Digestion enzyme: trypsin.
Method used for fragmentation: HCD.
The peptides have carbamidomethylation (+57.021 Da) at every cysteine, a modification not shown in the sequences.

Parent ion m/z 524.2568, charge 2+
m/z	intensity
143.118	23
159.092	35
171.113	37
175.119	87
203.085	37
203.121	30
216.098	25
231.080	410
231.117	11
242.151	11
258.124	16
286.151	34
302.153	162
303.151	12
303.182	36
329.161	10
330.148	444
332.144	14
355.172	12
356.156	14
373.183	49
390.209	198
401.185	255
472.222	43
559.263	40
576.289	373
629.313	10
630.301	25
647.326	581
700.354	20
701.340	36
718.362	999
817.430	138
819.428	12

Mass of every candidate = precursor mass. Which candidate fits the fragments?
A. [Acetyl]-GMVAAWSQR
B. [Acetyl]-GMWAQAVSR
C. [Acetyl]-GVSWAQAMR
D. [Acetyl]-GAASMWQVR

Best fit: A

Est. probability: 99%
Marked peaks: 143.118 internal-VA-CO, 159.092 imm. W, 171.113 internal-VA, 175.119 y_1, 203.085 a_2, 203.121 internal-MV-CO, 216.098 internal-SQ, 231.080 b_2, 231.117 internal-MV, 242.151 internal-VAA, 258.124 internal-AW, 286.151 y_2-NH3, 302.153 a_3, 329.161 internal-AAW, 330.148 b_3, 373.183 y_3-NH3, 390.209 y_3, 401.185 b_4, 472.222 b_5, 559.263 y_4-NH3, 576.289 y_4, 629.313 y_5-H2O, 630.301 y_5-NH3, 647.326 y_5, 700.354 y_6-H2O, 701.340 y_6-NH3, 718.362 y_6, 817.430 y_7